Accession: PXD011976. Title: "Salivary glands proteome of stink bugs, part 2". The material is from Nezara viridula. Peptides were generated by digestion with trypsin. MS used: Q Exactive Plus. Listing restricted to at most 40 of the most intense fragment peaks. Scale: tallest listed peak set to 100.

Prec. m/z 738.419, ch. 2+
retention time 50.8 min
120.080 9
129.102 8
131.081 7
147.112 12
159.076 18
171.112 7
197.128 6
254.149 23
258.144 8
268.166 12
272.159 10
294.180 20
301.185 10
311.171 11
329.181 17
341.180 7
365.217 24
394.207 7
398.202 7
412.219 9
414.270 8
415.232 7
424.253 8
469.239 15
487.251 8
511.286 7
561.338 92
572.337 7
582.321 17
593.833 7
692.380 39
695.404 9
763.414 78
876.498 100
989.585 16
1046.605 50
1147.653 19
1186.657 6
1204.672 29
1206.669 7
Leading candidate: ASLGTGILAMPVAFK
P(correct): 0.99
Formula: C68H114N16O18S
Calculated monoisotopic mass: 1474.8218 Da
Matched intensity: 92%
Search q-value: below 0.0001
Source protein: Amino acid transporter transmembrane domain-containing protein (NEZAVI_LOCUS972, A0A9P0E4B3)
Location: 107-121
Taxon: Nezara viridula
Order taken from the database: A1-S2, P11-V12
Fragment assignments: y8 876.498, y5 561.338, y7 763.414, y10 1046.605, y6 692.380, y12 1204.672, y3 365.217, b3-18 254.149, y2 294.180, y11 1147.653, b2 159.076, b4 329.181, b7-18 582.321, y9 989.585, b6-18 469.239, int(PVA) 268.166, y1 147.112, b4-18 311.171, b3 272.159, a4 301.185, immonium F 120.080, b5-18 412.219, b8-18 695.404, y1-18 129.102, int(SLG) 258.144, b6 487.251, int(PVAF) 415.232, int(LG) 171.112, y12-18(2+) 593.833, a2 131.081, int(PV) 197.128, y12-18 1186.657